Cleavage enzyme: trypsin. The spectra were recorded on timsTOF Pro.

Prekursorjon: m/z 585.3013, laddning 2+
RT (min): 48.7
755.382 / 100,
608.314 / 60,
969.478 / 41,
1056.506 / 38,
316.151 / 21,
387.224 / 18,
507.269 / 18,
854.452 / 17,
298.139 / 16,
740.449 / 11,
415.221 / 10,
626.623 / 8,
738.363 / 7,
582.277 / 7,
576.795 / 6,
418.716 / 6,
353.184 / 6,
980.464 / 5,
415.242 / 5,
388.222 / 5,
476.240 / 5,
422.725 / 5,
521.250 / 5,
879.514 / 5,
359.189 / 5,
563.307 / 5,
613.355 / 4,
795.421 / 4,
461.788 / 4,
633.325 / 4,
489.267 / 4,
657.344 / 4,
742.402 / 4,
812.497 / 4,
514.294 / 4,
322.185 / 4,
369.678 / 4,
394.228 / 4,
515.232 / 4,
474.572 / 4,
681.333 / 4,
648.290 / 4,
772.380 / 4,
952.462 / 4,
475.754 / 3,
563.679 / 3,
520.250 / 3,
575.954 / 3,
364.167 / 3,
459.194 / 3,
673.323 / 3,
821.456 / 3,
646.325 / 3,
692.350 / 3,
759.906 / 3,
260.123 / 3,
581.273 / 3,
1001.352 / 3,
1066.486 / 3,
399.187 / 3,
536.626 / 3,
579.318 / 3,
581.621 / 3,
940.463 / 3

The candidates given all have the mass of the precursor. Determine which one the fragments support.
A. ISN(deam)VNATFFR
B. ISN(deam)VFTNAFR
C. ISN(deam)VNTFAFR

B, namely ISN(deam)VFTNAFR. The counts of b and y ions that match are 7 for A, 9 for B and 7 for C.

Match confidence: 0.99
Fragment matches:
298.139	b3-H2O
316.151	b3
322.185	y2
369.678	y6-NH3^2+
387.224	a4
415.221	b4
418.716	y7-H2O^2+
476.240	y8-H2O^2+
507.269	y4
520.250	y9-NH3^2+
576.795	precursor-NH3^2+
608.314	y5
738.363	y6-NH3
755.382	y6
854.452	y7
952.462	y8-NH3
969.478	y8
1056.506	y9